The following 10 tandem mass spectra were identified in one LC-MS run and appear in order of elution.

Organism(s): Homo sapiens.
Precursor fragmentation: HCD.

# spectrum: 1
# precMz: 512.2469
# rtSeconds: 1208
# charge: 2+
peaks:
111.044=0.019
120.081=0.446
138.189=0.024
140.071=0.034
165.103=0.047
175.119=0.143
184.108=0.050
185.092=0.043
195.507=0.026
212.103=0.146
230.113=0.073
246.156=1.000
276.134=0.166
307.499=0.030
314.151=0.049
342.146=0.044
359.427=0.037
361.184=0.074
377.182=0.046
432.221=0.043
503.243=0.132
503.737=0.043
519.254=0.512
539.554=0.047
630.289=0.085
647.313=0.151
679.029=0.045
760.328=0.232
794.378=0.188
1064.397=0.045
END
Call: QTFQSADAR
Match confidence: high, 99%
Mods: none
Explained intensity: 87%
Species: Homo sapiens
Residues the ladder does not order: Q1-T2
Ion assignments: y2 = 246.156, y5 = 519.254, F immonium = 120.081, b7-H2O = 760.328, y7 = 794.378, int. FQ = 276.134, y6 = 647.313, b2-H2O = 212.103, y1 = 175.119, prec-H2O 2+ = 503.243, y6-NH3 = 630.289, y3 = 361.184, b2 = 230.113, b3 = 377.182, prec-NH3 2+ = 503.737, y4 = 432.221

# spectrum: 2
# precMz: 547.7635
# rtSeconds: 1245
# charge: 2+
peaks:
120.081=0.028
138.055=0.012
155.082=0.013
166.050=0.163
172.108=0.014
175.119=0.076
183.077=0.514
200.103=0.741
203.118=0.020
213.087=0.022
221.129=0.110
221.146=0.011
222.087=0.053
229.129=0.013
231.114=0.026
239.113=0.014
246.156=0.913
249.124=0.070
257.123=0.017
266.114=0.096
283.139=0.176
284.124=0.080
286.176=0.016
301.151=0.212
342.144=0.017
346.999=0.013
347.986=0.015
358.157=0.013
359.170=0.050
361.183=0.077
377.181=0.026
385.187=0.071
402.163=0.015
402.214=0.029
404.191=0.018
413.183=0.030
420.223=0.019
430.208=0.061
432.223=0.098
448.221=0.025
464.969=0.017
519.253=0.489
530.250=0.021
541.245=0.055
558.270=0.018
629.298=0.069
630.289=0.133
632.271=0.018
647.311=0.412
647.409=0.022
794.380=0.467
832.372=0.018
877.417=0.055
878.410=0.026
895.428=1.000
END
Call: AQTFQSADAR
Match confidence: high, 99%
Mods: none
Explained intensity: 88%
Species: Homo sapiens
Residues the ladder does not order: A1-Q2
Ion assignments: y8 = 895.428, y2 = 246.156, b2 = 200.103, b2-NH3 = 183.077, y5 = 519.253, y7 = 794.380, y6 = 647.311, b3 = 301.151, b3-H2O = 283.139, y6-NH3 = 630.289, int. TF-CO = 221.129, y4 = 432.223, b3-NH3 = 284.124, y3 = 361.183, y1 = 175.119, int. TF = 249.124, y6-H2O = 629.298, b4-H2O = 430.208, y8-H2O = 877.417, int. QTF-H2O = 359.170, F immonium = 120.081, int. QTF = 377.181, int. TF-H2O = 231.114, b4 = 448.221, a4 = 420.223, b5-H2O = 558.270, int. QSAD = 402.163, a2 = 172.108, y2-NH3 = 229.129

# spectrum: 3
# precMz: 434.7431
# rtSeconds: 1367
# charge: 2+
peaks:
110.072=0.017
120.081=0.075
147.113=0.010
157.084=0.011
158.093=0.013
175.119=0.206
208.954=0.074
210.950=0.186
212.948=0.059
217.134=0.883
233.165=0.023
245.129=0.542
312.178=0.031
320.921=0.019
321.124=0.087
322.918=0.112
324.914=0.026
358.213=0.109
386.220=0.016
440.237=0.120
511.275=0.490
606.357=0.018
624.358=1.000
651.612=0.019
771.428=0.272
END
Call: PFLAQHR
Match confidence: high, 99%
Mods: none
Explained intensity: 85%
Species: Homo sapiens
Residues the ladder does not order: none
Ion assignments: y5 = 624.358, a2 = 217.134, b2 = 245.129, y4 = 511.275, y6 = 771.428, y1 = 175.119, y3 = 440.237, b3 = 358.213, F immonium = 120.081, y2 = 312.178, H immonium = 110.072, y6 2+ = 386.220, y1-NH3 = 158.093

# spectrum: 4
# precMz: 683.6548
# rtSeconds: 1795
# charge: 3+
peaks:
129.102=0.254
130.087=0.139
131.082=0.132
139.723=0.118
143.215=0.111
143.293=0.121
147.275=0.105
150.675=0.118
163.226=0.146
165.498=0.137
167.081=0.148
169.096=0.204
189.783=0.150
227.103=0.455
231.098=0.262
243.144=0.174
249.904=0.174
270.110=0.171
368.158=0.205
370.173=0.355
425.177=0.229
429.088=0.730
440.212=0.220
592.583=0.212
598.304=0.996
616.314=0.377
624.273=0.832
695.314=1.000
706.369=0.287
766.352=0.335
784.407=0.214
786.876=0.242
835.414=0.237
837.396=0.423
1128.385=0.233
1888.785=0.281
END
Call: EMNKLPANSPEAAAAQGHPD picked at isotope +1
Match confidence: fairly high, 90%
Mods: none
Explained intensity: 60%
Species: Homo sapiens
Residues the ladder does not order: E1-L5, P6-A7, N8-E11, A15-Q16, P19-D20
Ion assignments: y7 = 695.314, b5-H2O = 598.304, y6 = 624.273, int. PE = 227.103, y9 = 837.396, b5 = 616.314, int. PANS = 370.173, y8 = 766.352, y2 = 231.098, y4 = 425.177, int. PEAAA = 440.212, b7 = 784.407, y3 = 368.158, int. PA = 169.096, int. NK = 243.144

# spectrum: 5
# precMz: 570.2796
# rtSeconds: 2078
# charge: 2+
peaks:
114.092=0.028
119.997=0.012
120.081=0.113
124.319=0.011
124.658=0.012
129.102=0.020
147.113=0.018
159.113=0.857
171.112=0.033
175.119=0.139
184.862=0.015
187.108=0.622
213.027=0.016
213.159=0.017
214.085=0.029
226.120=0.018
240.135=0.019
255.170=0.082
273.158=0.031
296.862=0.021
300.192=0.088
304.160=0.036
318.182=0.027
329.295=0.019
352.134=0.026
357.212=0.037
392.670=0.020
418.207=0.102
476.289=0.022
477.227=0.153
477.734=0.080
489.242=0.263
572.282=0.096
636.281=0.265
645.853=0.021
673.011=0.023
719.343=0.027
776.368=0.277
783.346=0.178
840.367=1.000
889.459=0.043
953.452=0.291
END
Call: SVIGFM[Oxidation]ANER
Match confidence: high, 99%
Mods: oxidation on M6
Explained intensity: 90%
Species: Homo sapiens
Residues the ladder does not order: S1-V2
Ion assignments: y7 = 840.367, a2 = 159.113, b2 = 187.108, y8 = 953.452, y7-CH4SO = 776.368, y5 = 636.281, y4 = 489.242, y6 = 783.346, y8 2+ = 477.227, y1 = 175.119, F immonium = 120.081, y3 = 418.207, y5-CH4SO = 572.282, b3 = 300.192, y8-CH4SO = 889.459, b4 = 357.212, y2 = 304.160, int. IG = 171.112, int. IGF = 318.182, y6-CH4SO = 719.343, int. GFM[Oxidation] = 352.134, int. VI = 213.159

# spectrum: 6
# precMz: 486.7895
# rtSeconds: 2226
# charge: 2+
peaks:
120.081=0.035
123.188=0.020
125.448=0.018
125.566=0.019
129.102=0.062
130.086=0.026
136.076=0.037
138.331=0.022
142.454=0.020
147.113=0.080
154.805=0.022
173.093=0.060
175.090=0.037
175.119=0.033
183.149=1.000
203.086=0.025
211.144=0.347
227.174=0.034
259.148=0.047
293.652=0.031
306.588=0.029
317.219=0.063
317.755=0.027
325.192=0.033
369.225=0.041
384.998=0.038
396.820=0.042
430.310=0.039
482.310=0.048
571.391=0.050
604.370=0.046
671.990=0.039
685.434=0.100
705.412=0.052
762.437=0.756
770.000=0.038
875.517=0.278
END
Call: PLGTSSLGLK
Match confidence: high, 99%
Mods: none
Explained intensity: 74%
Species: Homo sapiens
Residues the ladder does not order: G8-L9
Ion assignments: a2 = 183.149, y8 = 762.437, b2 = 211.144, y9 = 875.517, y1 = 147.113, y3 = 317.219, y1-H2O = 129.102, y7 = 705.412, y6 = 604.370, y4 = 430.310, y1-NH3 = 130.086

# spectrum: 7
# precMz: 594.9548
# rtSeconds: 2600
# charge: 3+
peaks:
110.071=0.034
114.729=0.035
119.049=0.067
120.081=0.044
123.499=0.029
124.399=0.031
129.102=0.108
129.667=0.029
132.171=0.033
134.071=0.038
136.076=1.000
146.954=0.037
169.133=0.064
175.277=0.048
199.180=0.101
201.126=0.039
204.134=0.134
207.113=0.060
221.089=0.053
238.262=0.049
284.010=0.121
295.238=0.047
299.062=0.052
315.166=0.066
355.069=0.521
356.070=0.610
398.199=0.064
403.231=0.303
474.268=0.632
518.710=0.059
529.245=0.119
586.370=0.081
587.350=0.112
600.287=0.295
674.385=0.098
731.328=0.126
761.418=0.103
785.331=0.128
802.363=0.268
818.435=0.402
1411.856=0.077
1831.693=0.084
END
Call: PVSNMAMAYGSSLAAQGK
Match confidence: high, 99%
Mods: none
Explained intensity: 63%
Species: Homo sapiens
Residues the ladder does not order: P1-N4, A15-Q16, G17-K18
Ion assignments: Y immonium = 136.076, y5 = 474.268, y9 = 818.435, y4 = 403.231, b6 = 600.287, b8 = 802.363, y2 = 204.134, b8-NH3 = 785.331, b7 = 731.328, b5 = 529.245, y6 = 587.350, y1-H2O = 129.102, y8 = 761.418, y7 = 674.385, y3-NH3 = 315.166, b4 = 398.199, a2 = 169.133, int. SL = 201.126

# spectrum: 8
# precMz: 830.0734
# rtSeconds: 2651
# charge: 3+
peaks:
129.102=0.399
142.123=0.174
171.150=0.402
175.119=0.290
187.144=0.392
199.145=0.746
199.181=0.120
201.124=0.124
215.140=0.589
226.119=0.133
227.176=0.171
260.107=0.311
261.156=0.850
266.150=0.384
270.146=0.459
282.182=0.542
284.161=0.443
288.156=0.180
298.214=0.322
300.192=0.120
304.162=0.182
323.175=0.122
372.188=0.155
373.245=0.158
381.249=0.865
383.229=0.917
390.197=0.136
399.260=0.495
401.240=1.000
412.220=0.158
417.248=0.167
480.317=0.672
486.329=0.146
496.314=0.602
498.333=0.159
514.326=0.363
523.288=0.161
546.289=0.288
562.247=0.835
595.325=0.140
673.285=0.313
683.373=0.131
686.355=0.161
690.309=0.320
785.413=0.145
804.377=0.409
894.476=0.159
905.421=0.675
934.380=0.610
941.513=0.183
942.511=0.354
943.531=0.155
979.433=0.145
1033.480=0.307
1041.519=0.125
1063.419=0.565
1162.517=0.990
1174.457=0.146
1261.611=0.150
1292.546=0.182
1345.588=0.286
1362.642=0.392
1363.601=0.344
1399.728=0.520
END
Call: ITSVLPGSVATVATQEDEQGDENK
Match confidence: fairly high, 90%
Mods: none
Explained intensity: 47%
Species: Homo sapiens
Residues the ladder does not order: I1-T2, S3-V4, P6-Q15, D17-E18, G20-D21, N23-K24
Ion assignments: b4 = 401.240, b4-H2O = 383.229, y2 = 261.156, y5 = 562.247, y8 = 934.380, b5-H2O = 496.314, b2 = 215.140, y9 = 1063.419, int. SVL-H2O = 282.182, int. TSV-H2O = 270.146, b3-H2O = 284.161, y1-H2O = 129.102, a2 = 187.144, b5 = 514.326, y6 = 690.309, y6-NH3 = 673.285, int. TSV = 288.156, a4 = 373.245, int. PGSVA = 412.220, y3-H2O = 372.188, y10-NH3 = 1174.457, a5 = 486.329, y19-NH3 2+ = 979.433, y3 = 390.197, int. SVL = 300.192

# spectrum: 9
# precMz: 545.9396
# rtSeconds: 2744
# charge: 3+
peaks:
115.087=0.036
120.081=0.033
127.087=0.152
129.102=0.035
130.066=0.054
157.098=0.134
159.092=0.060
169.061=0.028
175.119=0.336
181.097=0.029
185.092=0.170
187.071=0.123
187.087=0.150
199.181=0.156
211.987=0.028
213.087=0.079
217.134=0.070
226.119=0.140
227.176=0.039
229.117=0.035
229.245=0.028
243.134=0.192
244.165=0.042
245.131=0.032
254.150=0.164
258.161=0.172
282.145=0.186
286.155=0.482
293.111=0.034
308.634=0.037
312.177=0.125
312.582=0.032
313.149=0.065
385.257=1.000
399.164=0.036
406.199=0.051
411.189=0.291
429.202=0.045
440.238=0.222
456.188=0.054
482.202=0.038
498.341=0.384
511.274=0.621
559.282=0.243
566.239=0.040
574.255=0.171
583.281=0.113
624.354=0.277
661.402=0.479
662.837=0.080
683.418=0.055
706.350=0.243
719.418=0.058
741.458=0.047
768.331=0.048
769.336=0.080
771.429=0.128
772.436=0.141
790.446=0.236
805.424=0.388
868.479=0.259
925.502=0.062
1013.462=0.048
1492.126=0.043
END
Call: SPQPDWGPFLAQHR
Match confidence: high, 99%
Mods: none
Explained intensity: 28%
Species: Homo sapiens
Residues the ladder does not order: S1-P2, P4-W6
Ion assignments: y4 = 511.274, y1 = 175.119, y5 = 624.354, y7 = 868.479, y3 = 440.238, b2 = 185.092, a2 = 157.098, y6 = 771.429, y2 = 312.177, b3 = 313.149, y8 = 925.502, W immonium = 159.092, int. PDWG = 456.188, b7 = 768.331, int. PDW = 399.164, F immonium = 120.081

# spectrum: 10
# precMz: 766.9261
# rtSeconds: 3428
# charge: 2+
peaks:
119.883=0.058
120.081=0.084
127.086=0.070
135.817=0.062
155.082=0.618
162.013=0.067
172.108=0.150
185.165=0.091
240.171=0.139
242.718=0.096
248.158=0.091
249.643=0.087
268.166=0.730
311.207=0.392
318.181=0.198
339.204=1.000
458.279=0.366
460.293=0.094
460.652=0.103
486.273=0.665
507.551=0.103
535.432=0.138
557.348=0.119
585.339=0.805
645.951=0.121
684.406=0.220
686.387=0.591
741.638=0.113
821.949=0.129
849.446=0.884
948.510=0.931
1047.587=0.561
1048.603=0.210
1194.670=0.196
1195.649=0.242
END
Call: PGIAFVVYPEALTR
Match confidence: high, 99%
Mods: none
Explained intensity: 82%
Species: Homo sapiens
Residues the ladder does not order: P1-G2, P9-E10, A11-R14
Ion assignments: b4 = 339.204, y8 = 948.510, y7 = 849.446, b6 = 585.339, b3 = 268.166, b5 = 486.273, b2 = 155.082, y6 = 686.387, y9 = 1047.587, a4 = 311.207, a5 = 458.279, b7 = 684.406, int. AFV = 318.181, y10 = 1194.670, a3 = 240.171, a6 = 557.348, y4 = 460.293, F immonium = 120.081, a2 = 127.086